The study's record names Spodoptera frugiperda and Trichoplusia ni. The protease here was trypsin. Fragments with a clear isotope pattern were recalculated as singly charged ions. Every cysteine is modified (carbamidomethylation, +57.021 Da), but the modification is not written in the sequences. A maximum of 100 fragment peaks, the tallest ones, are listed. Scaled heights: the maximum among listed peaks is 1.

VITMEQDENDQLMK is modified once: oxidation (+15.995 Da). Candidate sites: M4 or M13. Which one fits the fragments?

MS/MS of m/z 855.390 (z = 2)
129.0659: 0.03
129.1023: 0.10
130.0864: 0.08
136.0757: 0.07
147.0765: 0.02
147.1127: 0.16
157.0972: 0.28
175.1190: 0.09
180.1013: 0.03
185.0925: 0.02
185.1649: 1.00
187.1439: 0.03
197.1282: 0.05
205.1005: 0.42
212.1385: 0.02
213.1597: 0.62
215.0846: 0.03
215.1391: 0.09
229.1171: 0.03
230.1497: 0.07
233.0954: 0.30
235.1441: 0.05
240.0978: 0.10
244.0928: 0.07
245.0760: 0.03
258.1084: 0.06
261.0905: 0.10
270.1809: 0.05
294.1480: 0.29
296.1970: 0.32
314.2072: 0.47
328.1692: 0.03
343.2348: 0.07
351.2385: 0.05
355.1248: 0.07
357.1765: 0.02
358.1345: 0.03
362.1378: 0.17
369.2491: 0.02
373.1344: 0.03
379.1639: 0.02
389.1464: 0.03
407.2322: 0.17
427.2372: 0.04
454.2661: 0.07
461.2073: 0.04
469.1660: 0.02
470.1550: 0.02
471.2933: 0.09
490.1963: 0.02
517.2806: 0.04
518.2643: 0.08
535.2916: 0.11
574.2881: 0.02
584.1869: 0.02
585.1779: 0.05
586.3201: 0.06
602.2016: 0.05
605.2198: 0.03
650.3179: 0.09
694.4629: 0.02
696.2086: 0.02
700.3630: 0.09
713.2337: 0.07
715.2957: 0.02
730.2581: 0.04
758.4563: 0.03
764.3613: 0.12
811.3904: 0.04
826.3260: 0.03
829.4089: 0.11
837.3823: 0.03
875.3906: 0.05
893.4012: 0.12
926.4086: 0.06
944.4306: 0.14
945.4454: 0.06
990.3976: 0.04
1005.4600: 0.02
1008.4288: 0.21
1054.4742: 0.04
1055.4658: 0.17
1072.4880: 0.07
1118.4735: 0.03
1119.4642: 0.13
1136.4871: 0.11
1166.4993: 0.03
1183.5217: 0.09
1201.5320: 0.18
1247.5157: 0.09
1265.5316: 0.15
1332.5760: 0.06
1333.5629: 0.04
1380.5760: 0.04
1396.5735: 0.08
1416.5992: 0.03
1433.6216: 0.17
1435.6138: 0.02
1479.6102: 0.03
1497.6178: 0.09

It is M13, and not M4, that fits y2 at 294.1480, y3 at 407.2322 and y8 at 1008.4288. The modification is on M13: VITMEQDENDQLM(+15.99)K.

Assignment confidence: 99%
Peak identities:
- 129.10: y1-H2O
- 130.09: y1-NH3
- 147.11: y1
- 185.16: a2
- 187.14: int(IT-CO)
- 197.13: int(IT-H2O)
- 205.10: int(TM-CO)
- 213.16: b2
- 215.08: int(TM-H2O)
- 215.14: int(IT)
- 230.15: y2-CH4SO
- 233.10: int(TM)
- 240.10: int(EQ-H2O)
- 244.09: int(QD)
- 245.08: int(DE)
- 258.11: int(EQ)
- 261.09: int(ME)
- 294.15: y2
- 296.20: b3-H2O
- 314.21: b3
- 343.23: y3-CH4SO
- 355.12: int(EQD-H2O)
- 357.18: int(DQL)
- 358.13: int(NDQ)
- 362.14: int(TME)
- 373.13: int(EQD)
- 389.15: int(MEQ)
- 407.23: y3
- 427.24: b4-H2O
- 471.29: y4-CH4SO
- 490.20: int(TMEQ)
- 517.28: y4-H2O
- 518.26: y4-NH3
- 535.29: y4
- 574.29: b5
- 586.32: y5-CH4SO
- 650.32: y5
- 700.36: y6-CH4SO
- 764.36: y6
- 829.41: y7-CH4SO
- 875.39: y7-H2O
- 893.40: y7
- 944.43: y8-CH4SO
- 1008.43: y8
- 1072.49: y9-CH4SO
- 1118.47: y9-H2O
- 1119.46: y9-NH3
- 1136.49: y9
- 1201.53: y10-CH4SO
- 1247.52: y10-H2O
- 1265.53: y10
- 1332.58: y11-CH4SO
- 1396.57: y11
- 1433.62: y12-CH4SO
- 1479.61: y12-H2O
- 1497.62: y12